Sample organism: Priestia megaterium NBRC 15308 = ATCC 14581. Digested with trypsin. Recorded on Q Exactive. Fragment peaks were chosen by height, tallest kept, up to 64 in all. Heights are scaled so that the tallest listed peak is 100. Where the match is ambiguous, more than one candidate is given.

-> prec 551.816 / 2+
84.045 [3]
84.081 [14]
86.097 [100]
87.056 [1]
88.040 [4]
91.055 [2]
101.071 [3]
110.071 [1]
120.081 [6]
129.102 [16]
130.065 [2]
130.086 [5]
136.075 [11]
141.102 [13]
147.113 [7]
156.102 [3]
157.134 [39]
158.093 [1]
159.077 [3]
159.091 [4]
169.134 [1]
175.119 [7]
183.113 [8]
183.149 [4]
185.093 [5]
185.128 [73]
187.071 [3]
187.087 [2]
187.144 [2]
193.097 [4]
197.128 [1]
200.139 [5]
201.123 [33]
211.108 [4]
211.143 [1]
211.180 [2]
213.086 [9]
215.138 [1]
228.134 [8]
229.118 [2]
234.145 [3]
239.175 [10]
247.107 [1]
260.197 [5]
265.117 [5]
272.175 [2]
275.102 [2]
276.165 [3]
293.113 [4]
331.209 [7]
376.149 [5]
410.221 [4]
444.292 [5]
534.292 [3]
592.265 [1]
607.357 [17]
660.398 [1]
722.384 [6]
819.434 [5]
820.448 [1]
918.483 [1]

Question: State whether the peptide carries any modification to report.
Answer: Negative.

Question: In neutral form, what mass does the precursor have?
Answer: Evaluating 2 × (m/z − 1.00728) gives 1101.617 Da.

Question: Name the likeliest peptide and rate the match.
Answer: IAVPDYIGVR (almost certain)

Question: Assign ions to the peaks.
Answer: 86.10 = immonium L/I; 185.13 = b2; 157.13 = a2; 607.36 = y5; 136.08 = immonium Y; 213.09 = int PD; 331.21 = y3; 175.12 = y1; 722.38 = y6; 185.09 = int PD-CO; 819.43 = y7; 376.15 = int PDY; 444.29 = y4; 88.04 = immonium D; 410.22 = y7(2+); 169.13 = int VP-CO; 158.09 = y1-NH3; 197.13 = int VP

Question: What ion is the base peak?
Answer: m/z 86.097: immonium L/I, the immonium ion of leucine or isoleucine.

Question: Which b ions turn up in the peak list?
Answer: b2.

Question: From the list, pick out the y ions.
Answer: y1, y3, y4, y5, y6 and y7.